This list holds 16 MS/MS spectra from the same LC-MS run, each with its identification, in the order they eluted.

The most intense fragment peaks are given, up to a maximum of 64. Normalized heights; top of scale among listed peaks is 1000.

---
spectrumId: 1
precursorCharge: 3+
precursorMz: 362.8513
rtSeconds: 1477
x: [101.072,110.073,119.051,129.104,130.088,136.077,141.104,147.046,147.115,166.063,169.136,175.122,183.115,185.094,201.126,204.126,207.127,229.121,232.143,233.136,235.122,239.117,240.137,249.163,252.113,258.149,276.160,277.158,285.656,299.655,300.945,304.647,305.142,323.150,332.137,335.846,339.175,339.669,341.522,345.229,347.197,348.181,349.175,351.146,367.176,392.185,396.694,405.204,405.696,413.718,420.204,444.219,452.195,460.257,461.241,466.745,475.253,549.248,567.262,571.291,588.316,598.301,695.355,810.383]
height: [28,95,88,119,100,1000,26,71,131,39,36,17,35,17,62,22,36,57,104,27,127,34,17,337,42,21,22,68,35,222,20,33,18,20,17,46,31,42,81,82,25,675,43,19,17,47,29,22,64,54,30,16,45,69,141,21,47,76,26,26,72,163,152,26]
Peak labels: 110.073 immonium H; 129.104 y1-H2O; 130.088 y1-NH3; 136.077 immonium Y; 147.115 y1; 201.126 internal ID-CO; 207.127 internal PH-CO; 229.121 internal ID; 235.122 internal PH; 249.163 a2; 252.113 internal HN; 258.149 y2-H2O; 276.160 y2; 277.158 b2; 299.655 y5++; 304.647 b5-H2O++; 323.150 internal HNA; 339.175 y6-H2O++; 339.669 y6-NH3++; 347.197 y3; 348.181 y6++; 392.185 b3; 396.694 y7-H2O++; 405.696 y7++; 420.204 internal PHNA; 444.219 y4-NH3; 452.195 internal HNAE; 461.241 y4; 549.248 internal PHNAE; 598.301 y5; 695.355 y6; 810.383 y7
ID: YIDPHNAEK
P(correct): 99%

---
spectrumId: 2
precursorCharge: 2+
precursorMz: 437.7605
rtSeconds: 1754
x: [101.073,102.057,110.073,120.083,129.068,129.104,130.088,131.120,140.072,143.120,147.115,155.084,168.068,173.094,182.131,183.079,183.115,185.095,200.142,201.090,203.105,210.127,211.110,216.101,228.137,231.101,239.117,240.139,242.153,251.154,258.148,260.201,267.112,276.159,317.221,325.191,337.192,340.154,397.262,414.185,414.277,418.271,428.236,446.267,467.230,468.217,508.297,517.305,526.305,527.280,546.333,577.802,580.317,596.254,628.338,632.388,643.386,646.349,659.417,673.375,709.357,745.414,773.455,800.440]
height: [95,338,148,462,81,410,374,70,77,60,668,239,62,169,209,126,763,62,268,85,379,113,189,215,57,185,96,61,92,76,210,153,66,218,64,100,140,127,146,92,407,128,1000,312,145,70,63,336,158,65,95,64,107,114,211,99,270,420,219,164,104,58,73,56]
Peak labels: 101.073 immonium Q; 129.104 y1-H2O; 130.088 y1-NH3; 147.115 y1; 216.101 b2; 317.221 y3; 418.271 y4; 546.333 y5; 659.417 y6; 773.455 y7
ID: TNLQTAVK
P(correct): 90%

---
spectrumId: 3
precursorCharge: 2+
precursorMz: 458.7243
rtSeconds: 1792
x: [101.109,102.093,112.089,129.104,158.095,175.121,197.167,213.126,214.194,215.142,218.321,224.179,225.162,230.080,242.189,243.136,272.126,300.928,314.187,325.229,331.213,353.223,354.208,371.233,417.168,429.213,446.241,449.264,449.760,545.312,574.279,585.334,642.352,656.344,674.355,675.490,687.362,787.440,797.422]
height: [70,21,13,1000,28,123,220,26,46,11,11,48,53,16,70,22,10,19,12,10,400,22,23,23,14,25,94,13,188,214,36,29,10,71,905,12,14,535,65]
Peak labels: 158.095 y1-NH3; 175.121 y1; 230.080 b2; 574.279 y4; 687.362 y5
ID: NDIDFHR
P(correct): 90%

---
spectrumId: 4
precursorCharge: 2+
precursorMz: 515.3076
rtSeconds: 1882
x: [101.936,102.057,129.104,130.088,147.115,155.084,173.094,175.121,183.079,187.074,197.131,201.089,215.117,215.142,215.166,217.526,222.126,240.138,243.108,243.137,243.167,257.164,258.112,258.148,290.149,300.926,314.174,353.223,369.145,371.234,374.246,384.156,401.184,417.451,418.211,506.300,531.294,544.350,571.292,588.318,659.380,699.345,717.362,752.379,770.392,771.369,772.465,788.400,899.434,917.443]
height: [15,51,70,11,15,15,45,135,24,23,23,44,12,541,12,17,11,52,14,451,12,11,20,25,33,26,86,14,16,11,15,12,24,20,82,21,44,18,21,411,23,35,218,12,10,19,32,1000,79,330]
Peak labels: 102.057 a1; 129.104 y1-H2O; 130.088 y1-NH3; 147.115 y1; 240.138 b2-H2O; 257.164 y2-H2O; 258.148 b2; 353.223 b3-H2O; 371.234 b3; 374.246 y3; 506.300 parent-H2O++; 544.350 y5; 659.380 y6; 772.465 y7
ID: EKLDGIVQK
P(correct): 90%
Further peaks fit a co-eluting peptide: IEAEGLQDR [z=2] - 175.121 y1; 243.137 b2; 290.149 y2; 314.174 b3; 418.211 y3; 531.294 y4; 588.318 y5; 717.362 y6; 788.400 y7; 917.443 y8

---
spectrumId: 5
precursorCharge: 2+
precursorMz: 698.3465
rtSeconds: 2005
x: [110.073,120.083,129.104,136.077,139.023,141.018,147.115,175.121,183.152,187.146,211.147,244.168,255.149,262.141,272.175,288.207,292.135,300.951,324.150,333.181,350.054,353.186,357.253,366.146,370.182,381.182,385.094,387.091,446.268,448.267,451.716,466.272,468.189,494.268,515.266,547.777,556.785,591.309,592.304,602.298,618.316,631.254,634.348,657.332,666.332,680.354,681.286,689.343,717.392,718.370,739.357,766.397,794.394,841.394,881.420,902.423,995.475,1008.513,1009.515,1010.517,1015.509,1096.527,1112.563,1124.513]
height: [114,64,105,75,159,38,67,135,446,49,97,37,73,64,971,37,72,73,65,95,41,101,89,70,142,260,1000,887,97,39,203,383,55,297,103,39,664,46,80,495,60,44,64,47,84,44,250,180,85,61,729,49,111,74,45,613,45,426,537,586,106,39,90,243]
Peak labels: 110.073 immonium H; 136.077 immonium Y; 175.121 y1; 183.152 internal PI-CO; 211.147 internal PI; 255.149 y2-NH3; 272.175 y2; 353.186 a4; 370.182 y6++; 381.182 b4; 451.716 y7++; 466.272 a5; 468.189 internal HSNE; 494.268 b5; 515.266 y4; 547.777 y9-H2O++; 556.785 y9++; 592.304 y10++; 602.298 y5; 657.332 b6; 689.343 parent-H2O++; 739.357 y6; 766.397 a7; 794.394 b7; 881.420 b8; 902.423 y7; 995.475 b9; 1015.509 y8; 1096.527 a10; 1112.563 y9; 1124.513 b10
ID: (pyro)-QTAPIYHSNEPR
P(correct): 99%

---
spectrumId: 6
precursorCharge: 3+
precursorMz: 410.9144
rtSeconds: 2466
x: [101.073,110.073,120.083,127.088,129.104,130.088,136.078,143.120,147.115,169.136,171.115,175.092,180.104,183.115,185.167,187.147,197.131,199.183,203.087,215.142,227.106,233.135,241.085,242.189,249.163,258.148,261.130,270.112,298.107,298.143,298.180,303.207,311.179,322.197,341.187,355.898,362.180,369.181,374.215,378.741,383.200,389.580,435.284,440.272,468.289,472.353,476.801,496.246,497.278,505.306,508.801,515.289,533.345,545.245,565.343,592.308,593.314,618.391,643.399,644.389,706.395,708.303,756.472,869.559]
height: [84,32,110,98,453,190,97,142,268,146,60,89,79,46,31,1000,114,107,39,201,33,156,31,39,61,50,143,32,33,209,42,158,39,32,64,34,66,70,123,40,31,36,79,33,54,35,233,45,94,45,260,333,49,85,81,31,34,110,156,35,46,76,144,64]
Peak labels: 129.104 y1-H2O; 130.088 y1-NH3; 147.115 y1; 187.147 a2; 197.131 b2-H2O; 215.142 b2; 233.135 internal LM(ox)-CO; 242.189 internal IK; 258.148 y5++; 261.130 internal LM(ox); 270.112 internal PDG; 298.180 b3-CH4SO; 303.207 y3; 322.197 y6++; 341.187 internal KPD; 362.180 b3; 369.181 internal PDGV; 374.215 internal LM(ox)L; 378.741 y7++; 389.580 parent-CH4SO+++; 435.284 y8++; 476.801 y9-CH4SO++; 497.278 y5-H2O; 508.801 y9++; 515.289 y5; 533.345 y10-CH4SO++; 565.343 y10++; 756.472 y7; 869.559 y8
ID: TLM(ox)LIKPDGVK
P(correct): 99%

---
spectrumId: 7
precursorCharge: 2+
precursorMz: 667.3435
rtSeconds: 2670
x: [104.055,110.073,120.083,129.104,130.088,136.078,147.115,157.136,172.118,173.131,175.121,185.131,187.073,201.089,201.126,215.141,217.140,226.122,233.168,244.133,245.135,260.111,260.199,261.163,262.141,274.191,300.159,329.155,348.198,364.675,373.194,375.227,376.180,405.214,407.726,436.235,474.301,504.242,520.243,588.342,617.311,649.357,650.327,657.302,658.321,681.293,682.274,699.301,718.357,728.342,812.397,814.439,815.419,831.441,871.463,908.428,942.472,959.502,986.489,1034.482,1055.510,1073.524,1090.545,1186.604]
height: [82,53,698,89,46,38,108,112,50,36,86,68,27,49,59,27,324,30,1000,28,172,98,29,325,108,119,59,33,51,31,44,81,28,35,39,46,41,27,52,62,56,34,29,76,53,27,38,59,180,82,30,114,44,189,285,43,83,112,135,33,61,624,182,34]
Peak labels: 120.083 immonium F; 129.104 y1-H2O; 130.088 y1-NH3; 147.115 y1; 173.131 internal LS-CO; 201.126 internal LS; 233.168 a2; 244.133 y2-H2O; 261.163 b2; 262.141 y2; 348.198 b3; 375.227 y3; 407.726 y7++; 436.235 y8++; 474.301 y4; 520.243 b5; 588.342 y5; 728.342 b7-H2O; 814.439 y7; 871.463 y8; 986.489 y9; 1055.510 b10-NH3; 1073.524 y10; 1186.604 y11
ID: FLSDGPENVIDK
P(correct): 99%

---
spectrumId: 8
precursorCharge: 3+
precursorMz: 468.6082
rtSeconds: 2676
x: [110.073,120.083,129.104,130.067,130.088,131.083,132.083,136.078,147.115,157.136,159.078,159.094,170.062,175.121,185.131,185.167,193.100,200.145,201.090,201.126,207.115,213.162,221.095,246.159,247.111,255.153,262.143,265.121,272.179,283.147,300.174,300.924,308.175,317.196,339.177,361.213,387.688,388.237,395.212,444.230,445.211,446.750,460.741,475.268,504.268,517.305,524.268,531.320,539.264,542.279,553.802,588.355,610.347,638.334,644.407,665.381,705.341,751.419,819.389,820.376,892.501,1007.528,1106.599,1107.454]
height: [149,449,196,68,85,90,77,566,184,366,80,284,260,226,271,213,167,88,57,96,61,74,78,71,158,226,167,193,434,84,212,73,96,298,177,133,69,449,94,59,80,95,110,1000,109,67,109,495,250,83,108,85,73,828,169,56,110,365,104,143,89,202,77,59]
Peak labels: 120.083 immonium F; 129.104 y1-H2O; 130.088 y1-NH3; 147.115 y1; 157.136 a2; 185.131 b2; 446.750 y8++; 504.268 y9++; 553.802 y10++; 610.347 y11++; 892.501 y8; 1007.528 y9; 1106.599 y10
ID: LAIVDGNGEFLKK
P(correct): 99%
Further peaks fit a co-eluting peptide: GIHSFYNLSAAAR [z=3] - 175.121 y1; 246.159 y2; 308.175 b3; 317.196 y3; 388.237 y4; 395.212 b4; 475.268 y5; 542.279 b5; 588.355 y6; 705.341 b6; 819.389 b7

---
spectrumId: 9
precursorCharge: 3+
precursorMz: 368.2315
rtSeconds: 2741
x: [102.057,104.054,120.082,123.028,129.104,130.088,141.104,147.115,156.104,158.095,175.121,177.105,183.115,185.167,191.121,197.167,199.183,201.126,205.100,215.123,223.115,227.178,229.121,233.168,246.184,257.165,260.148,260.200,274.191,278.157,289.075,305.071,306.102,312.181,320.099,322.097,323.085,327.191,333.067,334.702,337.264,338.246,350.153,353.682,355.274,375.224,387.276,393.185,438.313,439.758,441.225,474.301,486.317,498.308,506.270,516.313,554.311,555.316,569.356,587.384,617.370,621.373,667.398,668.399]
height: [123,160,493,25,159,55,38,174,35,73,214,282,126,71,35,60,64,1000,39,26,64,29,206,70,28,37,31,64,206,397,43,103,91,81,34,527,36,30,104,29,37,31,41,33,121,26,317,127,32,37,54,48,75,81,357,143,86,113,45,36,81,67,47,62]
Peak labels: 102.057 immonium E; 104.054 immonium M; 158.095 y1-NH3; 175.121 y1; 257.165 y2-NH3; 274.191 y2; 337.264 b3-H2O; 338.246 b3-NH3; 355.274 b3; 387.276 y3; 486.317 b4; 498.308 y4-H2O; 569.356 b5-H2O; 617.370 y5
ID: KLLMTELVR
P(correct): 99%

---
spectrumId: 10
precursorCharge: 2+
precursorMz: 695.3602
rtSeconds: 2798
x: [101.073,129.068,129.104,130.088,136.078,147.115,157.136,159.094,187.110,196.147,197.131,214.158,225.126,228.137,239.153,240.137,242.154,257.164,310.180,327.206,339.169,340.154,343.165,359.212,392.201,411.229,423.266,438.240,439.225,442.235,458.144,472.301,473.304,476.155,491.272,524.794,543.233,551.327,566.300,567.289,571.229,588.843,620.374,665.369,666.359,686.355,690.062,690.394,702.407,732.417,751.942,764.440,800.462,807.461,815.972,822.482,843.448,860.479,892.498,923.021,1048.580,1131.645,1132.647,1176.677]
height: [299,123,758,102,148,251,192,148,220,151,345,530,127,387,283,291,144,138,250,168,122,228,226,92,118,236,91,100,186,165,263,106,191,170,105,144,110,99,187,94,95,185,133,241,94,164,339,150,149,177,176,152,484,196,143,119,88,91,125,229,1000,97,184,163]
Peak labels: 101.073 a1; 129.104 y1-H2O; 130.088 y1-NH3; 147.115 y1; 159.094 immonium W; 392.201 y3; 491.272 y4; 686.355 parent-H2O++; 732.417 y7; 843.448 y8-NH3; 860.479 y8
ID: QGTGWQGAIVNMK
P(correct): 90%
Further peaks fit a co-eluting peptide: QIDVQVVQKPETAVQLYK [z=3] - 242.154 b2; 310.180 y2; 423.266 y3; 551.327 y4; 822.482 y7; 1048.580 y9; 1176.677 y10

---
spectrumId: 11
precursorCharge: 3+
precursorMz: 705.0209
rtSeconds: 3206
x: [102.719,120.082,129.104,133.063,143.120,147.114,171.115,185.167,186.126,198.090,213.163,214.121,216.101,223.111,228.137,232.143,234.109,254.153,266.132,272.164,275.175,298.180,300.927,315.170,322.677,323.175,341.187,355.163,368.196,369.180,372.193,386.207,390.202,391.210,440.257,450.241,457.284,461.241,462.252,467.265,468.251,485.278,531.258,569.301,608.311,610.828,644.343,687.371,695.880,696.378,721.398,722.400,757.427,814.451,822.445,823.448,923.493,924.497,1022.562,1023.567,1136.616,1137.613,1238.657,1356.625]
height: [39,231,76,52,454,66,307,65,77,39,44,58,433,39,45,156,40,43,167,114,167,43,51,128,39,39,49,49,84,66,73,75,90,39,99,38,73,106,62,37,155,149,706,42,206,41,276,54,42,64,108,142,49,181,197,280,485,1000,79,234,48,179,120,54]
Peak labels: 120.082 immonium F; 232.143 y2; 266.132 y5++; 298.180 internal IPS; 315.170 internal GSLG; 322.677 y6++; 531.258 y5; 644.343 y6; 757.427 y7; 814.451 y8; 1356.625 b14
ID: DKTFSSGSLGDGFGIIPSDGR
P(correct): 90%
Further peaks fit a co-eluting peptide: GITNVTTIFADGAK [z=2] - 147.114 y1; 171.115 b2; 272.164 b3; 275.175 y3; 386.207 b4; 390.202 y4; 461.241 y5; 485.278 b5; 608.311 y6; 687.371 b7; 721.398 y7; 822.445 y8; 923.493 y9; 1022.562 y10

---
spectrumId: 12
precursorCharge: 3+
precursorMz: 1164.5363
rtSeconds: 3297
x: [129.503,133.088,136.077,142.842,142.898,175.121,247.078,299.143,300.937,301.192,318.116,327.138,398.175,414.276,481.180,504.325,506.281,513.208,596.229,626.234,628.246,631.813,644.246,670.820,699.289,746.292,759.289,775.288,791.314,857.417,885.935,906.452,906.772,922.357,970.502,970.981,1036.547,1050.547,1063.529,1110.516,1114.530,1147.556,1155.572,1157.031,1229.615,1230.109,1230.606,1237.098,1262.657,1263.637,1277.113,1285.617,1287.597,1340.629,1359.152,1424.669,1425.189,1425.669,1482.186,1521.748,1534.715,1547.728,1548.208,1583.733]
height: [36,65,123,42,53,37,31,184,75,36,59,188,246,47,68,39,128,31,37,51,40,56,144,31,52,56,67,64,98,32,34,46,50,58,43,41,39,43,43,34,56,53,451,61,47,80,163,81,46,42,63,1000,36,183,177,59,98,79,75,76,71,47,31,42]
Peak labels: 136.077 immonium Y; 175.121 y1; 247.078 internal MD; 299.143 a2; 318.116 internal AMD; 327.138 b2; 398.175 b3; 481.180 internal YAMD; 506.281 y4; 626.234 b5-H2O; 644.246 b5; 670.820 y12++; 775.288 b6; 922.357 b7; 970.981 y18++; 1063.529 y20++; 1114.530 y10; 1155.572 y22++; 1237.098 y23++; 1277.113 y24-NH3++; 1285.617 y24++; 1340.629 y12; 1359.152 y25++; 1424.669 y26++; 1482.186 y27++; 1534.715 y14; 1547.728 y28++
ID: YYAMDMFPYPSGQGLHVGHPEGYTATDIMSR
P(correct): 90%

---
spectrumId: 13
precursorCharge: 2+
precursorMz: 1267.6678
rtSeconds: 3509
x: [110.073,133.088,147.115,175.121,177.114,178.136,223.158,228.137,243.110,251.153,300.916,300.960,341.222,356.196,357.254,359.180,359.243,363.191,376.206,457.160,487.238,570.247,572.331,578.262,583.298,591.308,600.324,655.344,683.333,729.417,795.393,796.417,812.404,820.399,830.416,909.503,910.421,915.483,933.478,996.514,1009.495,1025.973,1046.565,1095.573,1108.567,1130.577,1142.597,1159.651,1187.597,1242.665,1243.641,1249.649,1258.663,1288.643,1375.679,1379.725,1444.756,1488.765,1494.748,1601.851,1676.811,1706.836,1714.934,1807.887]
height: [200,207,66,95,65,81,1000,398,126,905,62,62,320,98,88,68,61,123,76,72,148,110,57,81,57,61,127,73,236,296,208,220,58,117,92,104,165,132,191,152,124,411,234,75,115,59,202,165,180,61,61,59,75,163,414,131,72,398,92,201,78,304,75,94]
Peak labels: 110.073 immonium H; 175.121 y1; 223.158 a2; 251.153 b2; 359.243 y3; 457.160 internal PDDE; 570.247 internal PDDEL; 578.262 b5; 683.333 internal PDDELL; 729.417 y7; 820.399 b7; 915.483 y9; 933.478 b8; 1046.565 b9; 1130.577 y11; 1142.597 y22++; 1159.651 b10; 1187.597 y12; 1258.663 parent-H2O++; 1288.643 y13; 1375.679 y14; 1488.765 y15; 1601.851 y16; 1714.934 y17
ID: HIPDDELLILSTGSQGEPMAALAR
P(correct): 99%

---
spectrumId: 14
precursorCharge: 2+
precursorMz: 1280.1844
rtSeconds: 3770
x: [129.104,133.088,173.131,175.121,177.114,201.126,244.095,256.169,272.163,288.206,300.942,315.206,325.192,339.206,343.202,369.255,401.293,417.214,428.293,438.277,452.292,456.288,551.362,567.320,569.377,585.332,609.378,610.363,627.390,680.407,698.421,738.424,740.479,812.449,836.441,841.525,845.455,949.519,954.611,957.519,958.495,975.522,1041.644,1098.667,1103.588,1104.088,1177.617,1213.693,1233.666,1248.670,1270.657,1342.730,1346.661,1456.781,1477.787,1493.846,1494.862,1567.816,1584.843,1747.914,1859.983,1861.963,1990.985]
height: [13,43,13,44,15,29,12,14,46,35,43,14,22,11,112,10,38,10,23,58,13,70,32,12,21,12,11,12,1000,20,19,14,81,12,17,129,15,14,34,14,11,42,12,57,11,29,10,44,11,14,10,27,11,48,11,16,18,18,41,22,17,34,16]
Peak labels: 173.131 a2; 175.121 y1; 201.126 b2; 244.095 internal EN; 256.169 internal AAI; 272.163 b3; 288.206 y2; 315.206 a4; 325.192 b4-H2O; 343.202 b4; 369.255 internal AAIL; 401.293 y3; 428.293 a5; 438.277 b5-H2O; 456.288 b5; 551.362 b6-H2O; 569.377 b6; 609.378 y5-H2O; 610.363 y5-NH3; 627.390 y5; 680.407 b7-H2O; 698.421 b7; 740.479 y6; 841.525 y7; 954.611 y8; 957.519 b9-H2O; 958.495 b9-NH3; 975.522 b9; 1041.644 y9; 1098.667 y10; 1103.588 b10; 1213.693 y11; 1342.730 y12; 1346.661 b12; 1456.781 y13; 1567.816 y14-NH3; 1584.843 y14; 1747.914 y15; 1861.963 y16; 1990.985 y17
ID: TVAAILENYQNEDGSITIPEILR
P(correct): 99%

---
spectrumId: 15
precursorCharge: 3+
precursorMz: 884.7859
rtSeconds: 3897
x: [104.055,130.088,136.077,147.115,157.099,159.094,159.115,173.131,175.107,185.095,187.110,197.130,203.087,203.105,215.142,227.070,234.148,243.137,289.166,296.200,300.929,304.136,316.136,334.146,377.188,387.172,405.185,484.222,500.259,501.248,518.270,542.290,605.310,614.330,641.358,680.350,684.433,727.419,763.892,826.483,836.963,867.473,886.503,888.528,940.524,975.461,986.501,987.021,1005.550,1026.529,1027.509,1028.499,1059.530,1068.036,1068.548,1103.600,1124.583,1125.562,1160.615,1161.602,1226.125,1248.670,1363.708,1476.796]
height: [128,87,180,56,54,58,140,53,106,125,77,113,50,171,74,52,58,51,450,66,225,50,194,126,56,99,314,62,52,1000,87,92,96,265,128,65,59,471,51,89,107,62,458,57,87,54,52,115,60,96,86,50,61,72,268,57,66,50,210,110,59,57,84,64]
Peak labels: 104.055 immonium M; 136.077 immonium Y; 175.107 a2; 185.095 b2-H2O; 203.087 internal MA; 203.105 b2; 215.142 internal EL-CO; 243.137 internal EL; 289.166 y2; 304.136 internal TMA; 316.136 b3-H2O; 334.146 b3; 377.188 a4; 387.172 b4-H2O; 405.185 b4; 484.222 y4-NH3; 500.259 b5-H2O; 501.248 y4; 518.270 b5; 614.330 y5; 727.419 y6; 826.483 y7; 940.524 y8; 986.501 y17++; 1059.530 y18-NH3++; 1068.036 y18++; 1103.600 y9; 1124.583 y19++; 1160.615 y10
ID: TTMAIYGELFHDLGYNVLIPDNR
P(correct): 99%

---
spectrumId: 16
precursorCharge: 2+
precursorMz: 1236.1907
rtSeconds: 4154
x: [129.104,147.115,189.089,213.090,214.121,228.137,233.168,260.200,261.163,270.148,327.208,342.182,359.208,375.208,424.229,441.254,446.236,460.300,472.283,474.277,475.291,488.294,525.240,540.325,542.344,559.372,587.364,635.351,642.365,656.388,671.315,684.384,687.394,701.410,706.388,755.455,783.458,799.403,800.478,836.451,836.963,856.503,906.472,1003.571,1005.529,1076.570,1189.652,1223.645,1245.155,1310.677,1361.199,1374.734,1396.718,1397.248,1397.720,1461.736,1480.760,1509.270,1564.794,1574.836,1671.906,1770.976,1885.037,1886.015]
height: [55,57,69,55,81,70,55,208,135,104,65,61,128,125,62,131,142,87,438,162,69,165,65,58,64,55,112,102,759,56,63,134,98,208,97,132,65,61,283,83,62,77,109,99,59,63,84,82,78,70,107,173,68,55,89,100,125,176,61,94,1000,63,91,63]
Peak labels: 214.121 internal VN; 228.137 internal VGA; 233.168 a2; 261.163 b2; 327.208 internal VGAV; 342.182 y3-NH3; 359.208 y3; 375.208 internal FVGA; 446.236 y4; 460.300 a5; 488.294 b5; 587.364 b6; 642.365 y6; 684.384 b7-NH3; 701.410 b7; 755.455 y7; 783.458 b8-NH3; 800.478 b8; 836.451 y15++; 856.503 y8; 1003.571 y9; 1189.652 y10; 1374.734 y12; 1574.836 y14; 1671.906 y15; 1770.976 y16; 1885.037 y17
ID: IFVGAVNVPSLGQWFTLPVSPSR
P(correct): 99%

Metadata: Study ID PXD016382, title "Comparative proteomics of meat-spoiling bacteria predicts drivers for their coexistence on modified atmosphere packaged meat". The sample: material: bacterial cells; medium: meat simulation medium; time: exponential growth phase. Digestion enzyme: trypsin. MS instrument: Q Exactive HF-X | fragmentation: HCD.